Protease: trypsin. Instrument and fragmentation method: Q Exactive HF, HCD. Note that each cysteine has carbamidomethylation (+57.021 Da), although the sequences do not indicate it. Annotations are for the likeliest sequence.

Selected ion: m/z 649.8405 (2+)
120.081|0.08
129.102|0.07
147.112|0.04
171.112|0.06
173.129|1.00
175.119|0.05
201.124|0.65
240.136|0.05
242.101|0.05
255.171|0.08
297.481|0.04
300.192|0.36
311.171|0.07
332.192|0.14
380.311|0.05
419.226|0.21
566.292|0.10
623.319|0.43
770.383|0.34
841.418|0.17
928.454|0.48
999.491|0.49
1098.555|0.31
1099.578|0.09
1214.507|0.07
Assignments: 120.08 Imm-F; 129.10 y1-H2O+; 147.11 y1+; 171.11 int. VA; 173.13 a2+; 201.12 b2+; 300.19 b3+; 332.19 y3+; 419.23 y4+; 566.29 y5+; 623.32 y6+; 770.38 y7+; 841.42 y8+; 928.45 y9+; 999.49 y10+; 1098.56 y11+
Proposed sequence: SIVASAFGFSGQK 0.99
Molecular formula: C59H91N15O18
Calculated monoisotopic mass: 1297.6667 Da
Error: -0.2 ppm
Explained intensity: 90%
Cleavages seen: 10 of 12
Neutral mass: 1297.666 Da
Order not fixed by the main ion series: S1-I2, G11-Q12